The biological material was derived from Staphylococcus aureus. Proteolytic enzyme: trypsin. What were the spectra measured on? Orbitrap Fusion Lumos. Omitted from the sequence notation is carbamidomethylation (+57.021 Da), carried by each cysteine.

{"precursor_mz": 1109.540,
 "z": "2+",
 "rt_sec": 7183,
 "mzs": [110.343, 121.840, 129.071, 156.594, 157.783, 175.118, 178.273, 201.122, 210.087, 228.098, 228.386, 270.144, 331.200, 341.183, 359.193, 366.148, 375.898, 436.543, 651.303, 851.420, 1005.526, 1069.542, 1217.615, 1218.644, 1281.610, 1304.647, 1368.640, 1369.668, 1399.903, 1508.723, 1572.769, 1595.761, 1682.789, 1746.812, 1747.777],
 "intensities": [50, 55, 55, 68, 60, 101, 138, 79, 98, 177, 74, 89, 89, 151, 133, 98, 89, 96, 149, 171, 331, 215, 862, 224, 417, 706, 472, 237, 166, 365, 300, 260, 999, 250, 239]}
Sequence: ASSLLSSGFSPDFATVITM(+15.99)DR, highly likely
Modifications: oxidation on M19 | Formula: C96H152N24O34S | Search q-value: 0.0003 | Observed mass: 2217.065 Da | Order not fixed by the main ion series: A1-L4, S6-F9, P11-D12, F13-A14, T15-V16, I17-D20
Peak assignments: 175.118 [y1], 228.098 [b3-H2O], 331.200 [a4], 341.183 [b4-H2O], 359.193 [b4], 651.303 [y5], 851.420 [y7], 1005.526 [y9-CH4SO], 1069.542 [y9], 1217.615 [y11-CH4SO], 1281.610 [y11], 1304.647 [y12-CH4SO], 1368.640 [y12], 1595.761 [y15-CH4SO], 1682.789 [y16-CH4SO], 1746.812 [y16]